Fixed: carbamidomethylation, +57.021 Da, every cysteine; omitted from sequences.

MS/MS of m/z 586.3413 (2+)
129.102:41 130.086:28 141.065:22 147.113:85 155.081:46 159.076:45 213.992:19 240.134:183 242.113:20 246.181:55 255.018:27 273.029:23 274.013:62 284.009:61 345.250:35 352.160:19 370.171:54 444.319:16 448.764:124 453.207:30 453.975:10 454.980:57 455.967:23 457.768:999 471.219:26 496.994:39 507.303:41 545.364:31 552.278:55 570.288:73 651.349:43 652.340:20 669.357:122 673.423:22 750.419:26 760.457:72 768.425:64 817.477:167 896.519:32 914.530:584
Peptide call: ASVPGSQTVVVK (90%)
Elemental formula: C51H90N14O17
Error: +6.1 ppm
Intensity explained: 80%
Backbone bonds with an ion: 10 of 11
Precursor neutral mass: 1170.668 Da
Ion assignments:
457.768  y9^2
914.530  y9
240.134  b3-H2O
817.477  y8
448.764  y9-H2O^2
147.113  y1
570.288  internal-PGSQTV
760.457  y7
246.181  y2
370.171  internal-PGSQ
155.081  internal-PG
159.076  b2
507.303  y10^2
129.102  y1-H2O
345.250  y3
896.519  y9-H2O
545.364  y5
130.086  y1-NH3
471.219  internal-PGSQT
141.065  b2-H2O
673.423  y6
242.113  internal-PGS
444.319  y4

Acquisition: Sampled organism(s): Homo sapiens. These are HCD spectra.